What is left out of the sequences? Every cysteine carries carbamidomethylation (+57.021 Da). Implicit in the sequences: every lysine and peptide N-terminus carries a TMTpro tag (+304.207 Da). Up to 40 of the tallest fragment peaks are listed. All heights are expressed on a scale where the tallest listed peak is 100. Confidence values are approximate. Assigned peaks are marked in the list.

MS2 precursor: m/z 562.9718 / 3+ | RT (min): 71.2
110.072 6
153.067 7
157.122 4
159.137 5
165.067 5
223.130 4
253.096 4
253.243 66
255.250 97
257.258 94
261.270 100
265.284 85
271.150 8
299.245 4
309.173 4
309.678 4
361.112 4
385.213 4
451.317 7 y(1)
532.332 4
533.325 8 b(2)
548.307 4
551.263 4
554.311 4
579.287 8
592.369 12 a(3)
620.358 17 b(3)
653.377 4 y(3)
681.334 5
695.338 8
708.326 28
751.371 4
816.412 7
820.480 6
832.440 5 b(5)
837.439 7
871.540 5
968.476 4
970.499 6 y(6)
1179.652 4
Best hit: IDSPDTTDSK
Estimated confidence: 0.90
Cleavages seen: 6 of 9 | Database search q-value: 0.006 | From protein: 5'-3' exoribonuclease 1 (Xrn1, G3GSY8) | Neutral mass: 1685.894 Da | Residues the ladder does not order: I1-D2, D8-S9

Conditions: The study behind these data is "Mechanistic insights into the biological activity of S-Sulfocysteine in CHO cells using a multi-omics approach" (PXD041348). The sample was taken from Cricetulus griseus. Sample conditions: run type: fraction series; strain: CHO-K1 GS; material: cells; extract: tryptic peptides, high pH reversed-phase fraction; fraction: fraction 1. Enzyme used for proteolysis: trypsin. Spectra from timsTOF Pro.